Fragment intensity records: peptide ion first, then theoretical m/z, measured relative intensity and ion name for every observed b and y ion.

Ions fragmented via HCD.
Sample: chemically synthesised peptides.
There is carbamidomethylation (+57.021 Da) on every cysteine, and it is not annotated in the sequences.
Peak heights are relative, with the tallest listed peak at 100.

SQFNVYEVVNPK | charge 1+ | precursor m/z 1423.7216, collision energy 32
147.113(7%) (y1)
216.098(28%) (b2)
244.166(39%) (y2)
358.208(44%) (y3)
363.166(12%) (b3)
457.277(43%) (y4)
477.209(41%) (b4)
556.345(42%) (y5)
576.278(100%) (b5)
685.388(21%) (y6)
739.341(25%) (b6)
848.451(38%) (y7)
868.384(52%) (b7)
967.452(76%) (b8)
1066.520(38%) (b9)
1180.563(12%) (b10)

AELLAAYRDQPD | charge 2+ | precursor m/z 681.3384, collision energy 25
201.087(42%) (b2)
231.098(100%) (y2)
314.171(62%) (b3)
427.255(22%) (b4)
498.292(18%) (b5)
569.329(11%) (b6)
581.299(10%) (y10^2)
630.284(13%) (y5)
793.348(34%) (y6)
864.385(48%) (y7)
888.494(5%) (b8)
935.422(79%) (y8)
1003.521(6%) (b9)
1048.506(31%) (y9)
1131.579(60%) (b10)
1161.590(8%) (y10)

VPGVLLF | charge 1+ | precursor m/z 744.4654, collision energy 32
166.086(10%) (y1)
197.128(100%) (b2)
254.150(34%) (b3)
279.170(10%) (y2)
353.218(34%) (b4)
392.254(6%) (y3)
466.302(29%) (b5)
579.386(6%) (b6)

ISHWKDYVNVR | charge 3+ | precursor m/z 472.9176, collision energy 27
175.119(8%) (y1)
201.123(13%) (b2)
244.153(3%) (y4^2)
274.187(6%) (y2)
325.685(3%) (y5^2)
326.682(3%) (b5^2)
338.182(10%) (b3)
384.195(10%) (b6^2)
388.230(62%) (y3)
447.246(9%) (y7^2)
465.727(12%) (b7^2)
487.299(36%) (y4)
515.261(5%) (b8^2)
524.262(4%) (b4)
540.285(38%) (y8^2)
608.815(56%) (y9^2)
650.362(23%) (y5)
652.331(100%) (y10^2)
765.389(23%) (y6)
767.383(4%) (b6)
893.484(13%) (y7)
930.447(3%) (b7)
1079.563(13%) (y8)

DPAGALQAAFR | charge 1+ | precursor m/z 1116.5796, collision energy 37
175.119(12%) (y1)
213.087(2%) (b2)
284.124(2%) (b3)
322.187(3%) (y2)
341.146(8%) (b4)
393.224(3%) (y3)
412.183(19%) (b5)
464.262(4%) (y4)
525.267(9%) (b6)
592.320(3%) (y5)
653.325(4%) (b7)
705.404(1%) (y6)
724.362(3%) (b8)
795.400(1%) (b9)
833.463(2%) (y8)
904.500(2%) (y9)
1001.553(100%) (y10)

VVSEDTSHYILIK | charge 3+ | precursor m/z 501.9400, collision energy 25
147.113(3%) (y1)
199.144(13%) (b2)
260.197(2%) (y2)
373.281(2%) (y3)
487.787(2%) (y8^2)
545.301(4%) (y9^2)
609.822(4%) (y10^2)
649.428(2%) (y5)
653.338(100%) (y11^2)
702.872(18%) (y12^2)
786.487(2%) (y6)
873.519(2%) (y7)
974.567(1%) (y8)
1089.594(2%) (y9)

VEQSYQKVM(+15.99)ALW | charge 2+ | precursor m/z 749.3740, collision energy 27
205.097(100%) (y1)
229.118(69%) (b2)
318.181(56%) (y2)
357.177(49%) (b3)
389.218(8%) (y3)
432.217(3%) (b7^2)
444.209(23%) (b4)
446.241(35%) (y7^2)
481.751(7%) (b8^2)
536.254(8%) (y4)
555.268(51%) (b9^2)
590.787(77%) (b10^2)
607.272(17%) (b5)
635.322(20%) (y5)
647.329(10%) (b11^2)
735.331(27%) (b6)
763.417(29%) (y6)
863.426(12%) (b7)
891.476(31%) (y7)
962.494(35%) (b8)
1054.539(27%) (y8)
1109.530(34%) (b9)
1141.571(47%) (y9)
1180.567(66%) (b10)
1269.630(17%) (y10)
1293.651(37%) (b11)
1398.672(3%) (y11)

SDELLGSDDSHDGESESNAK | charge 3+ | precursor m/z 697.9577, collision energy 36
147.113(22%) (y1)
203.066(91%) (b2)
218.150(21%) (y2)
332.109(100%) (b3)
332.193(9%) (y3)
419.225(20%) (y4)
445.193(27%) (b4)
537.228(15%) (y10^2)
548.267(5%) (y5)
580.744(13%) (y11^2)
635.299(12%) (y6)
638.258(8%) (y12^2)
695.771(10%) (y13^2)
739.287(12%) (y14^2)
764.342(3%) (y7)
767.798(55%) (y15^2)
821.364(29%) (y8)
824.340(27%) (y16^2)
880.882(5%) (y17^2)
936.391(35%) (y9)
1073.449(13%) (y10)
1160.481(7%) (y11)
1275.508(1%) (y12)

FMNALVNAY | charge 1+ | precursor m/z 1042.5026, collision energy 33
182.081(2%) (y1)
253.118(4%) (y2)
279.116(35%) (b2)
367.161(5%) (y3)
393.159(100%) (b3)
464.196(95%) (b4)
466.230(1%) (y4)
577.280(23%) (b5)
676.349(7%) (b6)
790.392(1%) (b7)
861.429(4%) (b8)

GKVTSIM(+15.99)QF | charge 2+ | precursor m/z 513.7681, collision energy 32
166.086(96%) (y1)
186.124(100%) (b2)
285.192(51%) (b3)
293.682(3%) (b6^2)
294.145(55%) (y2)
367.199(28%) (b7^2)
386.240(71%) (b4)
441.180(83%) (y3)
554.264(8%) (y4)
586.356(97%) (b6)
641.296(5%) (y5)
733.391(53%) (b7)
742.344(4%) (y6)
841.412(2%) (y7)
861.450(31%) (b8)

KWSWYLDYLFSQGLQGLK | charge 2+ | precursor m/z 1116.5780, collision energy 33
147.113(34%) (y1)
260.197(22%) (y2)
315.182(34%) (b2)
317.218(50%) (y3)
402.214(31%) (b3)
445.277(69%) (y4)
558.361(21%) (y5)
588.293(24%) (b4)
615.382(69%) (y6)
743.441(23%) (y7)
751.356(23%) (b5)
830.473(100%) (y8)
837.901(9%) (b13^2)
864.440(23%) (b6)
977.541(87%) (y9)
979.467(38%) (b7)
1090.625(51%) (y10)
1142.531(16%) (b8)
1253.689(62%) (y11)
1255.615(23%) (b9)
1368.716(64%) (y12)
1402.683(13%) (b10)
1481.800(48%) (y13)
1644.863(19%) (y14)
1830.943(6%) (y15)
1917.974(5%) (y16)

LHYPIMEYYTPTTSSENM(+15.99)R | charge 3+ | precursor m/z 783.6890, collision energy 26
175.119(6%) (y1)
251.150(31%) (b2)
414.214(36%) (b3)
436.197(7%) (y3)
519.730(92%) (y9^2)
524.252(10%) (b8^2)
565.240(9%) (y4)
570.253(27%) (y10^2)
605.784(6%) (b9^2)
624.350(8%) (b5)
652.272(17%) (y5)
656.308(12%) (b10^2)
739.304(24%) (y6)
840.352(29%) (y7)
884.433(38%) (b7)
941.399(14%) (y8)
1038.452(100%) (y9)
1047.497(44%) (b8)
1139.500(17%) (y10)
1210.560(25%) (b9)
1311.608(26%) (b10)

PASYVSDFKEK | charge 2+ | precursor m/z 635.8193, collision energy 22
147.113(14%) (y1)
169.097(78%) (b2)
256.129(41%) (b3)
276.155(20%) (y2)
404.250(8%) (y3)
419.193(38%) (b4)
518.261(42%) (b5)
551.319(37%) (y4)
551.774(68%) (y9^2)
562.767(10%) (b10^2)
587.293(43%) (y10^2)
605.293(12%) (b6)
666.346(16%) (y5)
720.320(23%) (b7)
753.378(93%) (y6)
852.446(52%) (y7)
867.388(3%) (b8)
995.483(12%) (b9)
1015.509(32%) (y8)
1102.542(100%) (y9)
1124.526(12%) (b10)
1173.579(22%) (y10)